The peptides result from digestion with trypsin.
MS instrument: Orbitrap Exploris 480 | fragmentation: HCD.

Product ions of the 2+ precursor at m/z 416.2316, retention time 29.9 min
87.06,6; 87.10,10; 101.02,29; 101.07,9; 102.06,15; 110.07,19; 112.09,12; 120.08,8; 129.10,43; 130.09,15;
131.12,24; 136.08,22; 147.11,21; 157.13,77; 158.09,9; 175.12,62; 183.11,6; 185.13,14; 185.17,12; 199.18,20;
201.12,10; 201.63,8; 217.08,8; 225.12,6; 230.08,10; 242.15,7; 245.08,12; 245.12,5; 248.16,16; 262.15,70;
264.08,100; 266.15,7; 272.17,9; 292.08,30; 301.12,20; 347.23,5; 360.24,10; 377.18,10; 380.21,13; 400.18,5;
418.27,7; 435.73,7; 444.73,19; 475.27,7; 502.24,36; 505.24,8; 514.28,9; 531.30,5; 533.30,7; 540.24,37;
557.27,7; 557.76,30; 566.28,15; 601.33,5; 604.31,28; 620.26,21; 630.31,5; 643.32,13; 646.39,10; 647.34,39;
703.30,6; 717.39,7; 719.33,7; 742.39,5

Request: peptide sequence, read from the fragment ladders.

The precursor has m/z 416.2316 and charge 2+, which gives a neutral mass of 830.449 Da.

y ladder (C-terminus first), start = water + proton (19.018):
y1 147.11: +128.09 = K
y2 248.16: +101.05 = T
y3 347.23: +99.07 = V
y4 418.27: +71.04 = A
y5 533.30: +115.03 = D
y6 647.34: +114.04 = N
Delta (MH+ - last y): 184.12 = a gap, perhaps A + L/I

Together the steps give [gap 184.12]NDAVTK, with each open stretch written as its mass.

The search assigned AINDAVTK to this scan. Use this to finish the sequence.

- AI: calculated 184.121, observed 184.12
The whole peptide comes to 830.450 Da, against 830.449 measured.

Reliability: confident, 99%
Matched peaks: y1 147.11; y2 248.16; y3 347.23; y4 418.27; y5 533.30; y6 647.34; b2 185.13; y1-H2O 129.10; y1-NH3 130.09; y4-NH3++ 201.12; y6-NH3 630.31; a2 157.13; imm. N 87.06